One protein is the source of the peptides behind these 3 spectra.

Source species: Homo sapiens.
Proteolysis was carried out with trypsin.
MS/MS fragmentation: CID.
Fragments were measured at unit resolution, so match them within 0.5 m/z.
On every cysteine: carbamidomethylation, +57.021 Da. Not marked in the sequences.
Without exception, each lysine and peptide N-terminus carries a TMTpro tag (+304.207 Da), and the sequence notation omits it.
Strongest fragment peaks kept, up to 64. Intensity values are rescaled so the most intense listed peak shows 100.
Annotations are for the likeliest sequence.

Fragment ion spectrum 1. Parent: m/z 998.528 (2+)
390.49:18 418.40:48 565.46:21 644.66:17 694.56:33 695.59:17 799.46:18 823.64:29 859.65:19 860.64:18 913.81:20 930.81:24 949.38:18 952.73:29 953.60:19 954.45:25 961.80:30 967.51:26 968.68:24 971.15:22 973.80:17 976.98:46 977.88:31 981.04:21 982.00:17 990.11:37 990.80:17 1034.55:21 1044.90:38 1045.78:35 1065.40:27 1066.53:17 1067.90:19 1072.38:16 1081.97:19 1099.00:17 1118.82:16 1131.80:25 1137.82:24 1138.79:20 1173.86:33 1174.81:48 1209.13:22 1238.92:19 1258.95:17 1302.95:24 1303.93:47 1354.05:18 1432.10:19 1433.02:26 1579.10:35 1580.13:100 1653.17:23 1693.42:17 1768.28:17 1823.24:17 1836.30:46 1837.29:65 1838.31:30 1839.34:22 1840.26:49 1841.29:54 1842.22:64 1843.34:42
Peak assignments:
ion	m/z
y5	644.66
y7	859.65
y8	930.81
y9	1044.90
y10	1173.86
y11	1302.95
y12	1432.10
y13	1579.10
b1	418.40
b2	565.46
b3	694.56
b4	823.64
b5	952.73
b7	1137.82
b8	1238.92
a1	390.49
b3+i	695.59
b5+i	953.60
b7+i	1138.79
Best candidate: LFEEENATNWIGLR
Chance of being right: 99%
Other possibilities: none close

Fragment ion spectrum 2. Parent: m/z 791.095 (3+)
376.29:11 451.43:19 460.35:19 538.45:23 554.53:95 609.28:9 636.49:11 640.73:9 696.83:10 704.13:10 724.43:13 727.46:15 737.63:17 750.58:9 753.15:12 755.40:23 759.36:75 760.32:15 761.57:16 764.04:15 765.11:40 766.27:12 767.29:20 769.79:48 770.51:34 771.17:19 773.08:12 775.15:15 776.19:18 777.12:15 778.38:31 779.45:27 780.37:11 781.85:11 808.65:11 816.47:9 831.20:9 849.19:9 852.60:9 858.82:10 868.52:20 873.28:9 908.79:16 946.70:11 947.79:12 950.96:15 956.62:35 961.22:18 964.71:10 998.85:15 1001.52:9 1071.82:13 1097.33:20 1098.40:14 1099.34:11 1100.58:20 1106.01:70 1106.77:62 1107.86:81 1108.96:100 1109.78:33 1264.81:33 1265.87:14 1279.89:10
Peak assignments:
ion	m/z
y4	460.35
y8	1107.86
y8(2+)	554.53
y10	1279.89
y10(2+)	640.73
y13(2+)	761.57
y15(2+)	868.52
y17(2+)	998.85
b1	376.29
b3	636.49
b4	737.63
b6	964.71
b10	1264.81
b14(2+)	956.62
b6-18	946.70
b10+i	1265.87
Best candidate: AMETLNGAGDTGGKPSTR
Chance of being right: 99%
Other possibilities: none close

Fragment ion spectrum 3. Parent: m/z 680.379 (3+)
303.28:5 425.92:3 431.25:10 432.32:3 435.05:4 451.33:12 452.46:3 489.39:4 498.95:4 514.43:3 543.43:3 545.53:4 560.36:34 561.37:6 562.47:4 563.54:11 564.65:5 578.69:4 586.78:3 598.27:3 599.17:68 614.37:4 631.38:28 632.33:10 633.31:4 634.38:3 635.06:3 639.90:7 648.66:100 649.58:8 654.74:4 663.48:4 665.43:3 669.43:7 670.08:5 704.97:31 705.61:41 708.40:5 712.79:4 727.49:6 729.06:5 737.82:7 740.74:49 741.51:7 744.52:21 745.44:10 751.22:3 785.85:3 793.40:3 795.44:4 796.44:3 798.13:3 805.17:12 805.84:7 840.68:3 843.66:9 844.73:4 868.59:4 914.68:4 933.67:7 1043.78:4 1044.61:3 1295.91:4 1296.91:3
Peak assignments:
ion	m/z
y2	303.28
y3	431.25
y4	560.36
y5	631.38
y6	744.52
y7	843.66
y8	914.68
y9	1043.78
b5	868.59
b7(2+)	563.54
b8(2+)	599.17
b9	1295.91
b9(2+)	648.66
b10(2+)	704.97
b11(2+)	740.74
b12(2+)	805.17
y5-17	614.37
y3+i	432.32
y4+i	561.37
y5+i	632.33
y6+i	745.44
y7+i	844.73
b9+i	1296.91
Best candidate: SYLSLQEAVLAEQQR
Chance of being right: 99%
Other possibilities: none close

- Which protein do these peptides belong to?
  Leucine-rich repeat serine/threonine-protein kinase 1 (LRRK1, Q38SD2).